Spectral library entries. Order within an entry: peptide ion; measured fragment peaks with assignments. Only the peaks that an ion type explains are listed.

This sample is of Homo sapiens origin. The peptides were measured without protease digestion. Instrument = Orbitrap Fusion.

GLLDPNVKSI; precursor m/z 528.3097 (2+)
84.081 [40] "immonium K-NH3"
86.096 [408] "immonium L/I"
87.055 [26] "immonium N"
132.102 [45] "y(1)"
143.118 [268] "a(2)"
171.113 [150] "b(2)"
201.124 [52] "y(2)-H2O"
212.103 [126] "internal-PN"
219.134 [45] "y(2)"
229.119 [43] "internal-LD"
284.197 [78] "b(3)"
311.172 [74] "internal-PNV"
327.130 [36] "internal-DPN"
347.229 [105] "y(3)"
399.224 [105] "b(4)"
426.199 [43] "internal-DPNV"
439.268 [42] "internal-PNVK"
446.297 [22] "y(4)"
462.761 [24] "b(9)++"
526.298 [37] "internal-PNVKS"
657.394 [554] "y(6)"
709.389 [62] "b(7)"
754.413 [43] "y(7)-H2O"
772.420 [250] "y(7)"
837.481 [51] "b(8)"
885.503 [306] "y(8)"
924.514 [77] "b(9)"
1055.606 [1000] "precursor"
ID confidence: very high, 99%

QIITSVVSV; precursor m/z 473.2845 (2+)
84.044 [66] "immonium Q-NH3"
86.096 [677] "immonium L/I"
118.086 [477] "y(1)"
187.108 [183] "y(2)-H2O"
197.129 [133] "internal-IT-H2O"
205.118 [1000] "y(2)"
214.155 [176] "a(2)"
215.139 [74] "internal-IT"
224.139 [89] "b(2)-H2O"
242.150 [126] "b(2)"
304.187 [68] "y(3)"
355.234 [67] "b(3)"
525.303 [115] "b(5)-H2O"
624.372 [362] "b(6)-H2O"
642.383 [291] "b(6)"
723.440 [265] "b(7)-H2O"
741.450 [615] "b(7)"
810.470 [346] "b(8)-H2O"
828.480 [266] "b(8)"
ID confidence: very high, 99%